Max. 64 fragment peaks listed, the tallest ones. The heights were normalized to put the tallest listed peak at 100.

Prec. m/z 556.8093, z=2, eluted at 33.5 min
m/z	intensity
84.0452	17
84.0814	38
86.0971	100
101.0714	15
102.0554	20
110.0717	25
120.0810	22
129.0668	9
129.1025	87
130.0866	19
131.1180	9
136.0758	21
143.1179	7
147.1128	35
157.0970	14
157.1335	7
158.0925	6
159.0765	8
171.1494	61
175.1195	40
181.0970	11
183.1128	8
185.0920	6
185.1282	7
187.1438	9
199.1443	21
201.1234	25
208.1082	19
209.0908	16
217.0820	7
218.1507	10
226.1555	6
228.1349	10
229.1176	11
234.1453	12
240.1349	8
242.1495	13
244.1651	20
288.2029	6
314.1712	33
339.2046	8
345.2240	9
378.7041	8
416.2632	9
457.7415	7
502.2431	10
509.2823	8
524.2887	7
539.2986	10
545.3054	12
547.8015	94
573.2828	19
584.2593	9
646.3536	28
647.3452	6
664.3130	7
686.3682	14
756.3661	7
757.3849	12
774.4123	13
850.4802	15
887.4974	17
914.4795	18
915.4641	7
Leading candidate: VVDLIAHM(+15.99)AK
Assignment confidence: 0.99
Theoretical neutral mass: 1111.6060 Da
Precursor error: -1.7 ppm
Bond coverage: 7 of 9
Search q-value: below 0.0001
Protein: glyceraldehyde-3-phosphate dehydrogenase (phosphorylating) (TPI/GAP, D7FP79)
Organism: Ectocarpus siliculosus
Observed mass: 1111.604 Da
Ion assignments:
| m/z | ion |
|---|---|
| 84.0814 | immonium K-NH3 |
| 86.0971 | immonium L/I |
| 110.0717 | immonium H |
| 129.1025 | y1-H2O |
| 130.0866 | y1-NH3 |
| 147.1128 | y1 |
| 157.1335 | int(IA-CO) |
| 171.1494 | a2 |
| 185.1282 | int(IA) |
| 199.1443 | b2 |
| 201.1234 | y2-NH3 |
| 218.1507 | y2 |
| 229.1176 | int(DL) |
| 314.1712 | b3 |
| 457.7415 | y8++ |
| 502.2431 | y4 |
| 509.2823 | y5-CH4SO |
| 547.8015 | p-H2O++ |
| 573.2828 | y5 |
| 686.3682 | y6 |
| 850.4802 | y8-CH4SO |
| 914.4795 | y8 |

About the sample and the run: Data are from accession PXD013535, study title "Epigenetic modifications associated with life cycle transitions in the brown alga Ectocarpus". Origin (species): Ectocarpus siliculosus. Experimental condition: strain: Ec32; material: histones from isolated nuclei; extract: acid-extracted histones, SDS-PAGE gel band, protease digest. Digested with trypsin. MS2 spectra: HCD, acquired on Q Exactive HF-X.